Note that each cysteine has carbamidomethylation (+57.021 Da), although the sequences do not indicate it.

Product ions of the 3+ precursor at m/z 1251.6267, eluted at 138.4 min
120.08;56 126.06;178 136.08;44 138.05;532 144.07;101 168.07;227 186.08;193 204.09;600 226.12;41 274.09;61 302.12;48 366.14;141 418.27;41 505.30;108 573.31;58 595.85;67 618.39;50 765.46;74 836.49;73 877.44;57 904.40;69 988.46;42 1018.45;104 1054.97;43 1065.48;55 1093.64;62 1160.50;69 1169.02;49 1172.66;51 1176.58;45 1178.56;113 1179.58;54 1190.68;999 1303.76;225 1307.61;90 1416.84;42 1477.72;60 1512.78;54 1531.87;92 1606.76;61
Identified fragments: [(418.27, "y4"), (505.30, "y5 +S"), (618.39, "y6 +I"), (765.46, "y7 +F"), (836.49, "y8 +A"), (1093.64, "y11 +SGL"), (1190.68, "y12 +P"), (595.85, "y12^2"), (1303.76, "y13 +L"), (1416.84, "y14 +I"), (1531.87, "y15 +D"), (1065.48, "b9"), (1178.56, "b10 +I"), (1307.61, "b11 +E"), (1477.72, "b13 +GL"), (1606.76, "b14 +E"), (1054.97, "b19^2"), (1169.02, "b21^2 +ID"), (1172.66, "y12-18"), (988.46, "b18-18^2"), (1160.50, "b21-17^2"), (226.12, "int. PQ"), (573.31, "int. PSGLAF"), (120.08, "imm(F)")]
Shortlist:
- ATE(me)PQNCHLIEGLENGSEDIDILPSGLAFISTGLK 0.35
Precursor neutral mass: 3751.858 Da

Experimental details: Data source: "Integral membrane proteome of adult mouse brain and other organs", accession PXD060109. The specimen is from Mus musculus. Conditions of this sample: genotype: wild type; material: intestine; extract: integral membrane fraction (carbonate-extracted); time: adult. The digesting enzyme was trypsin.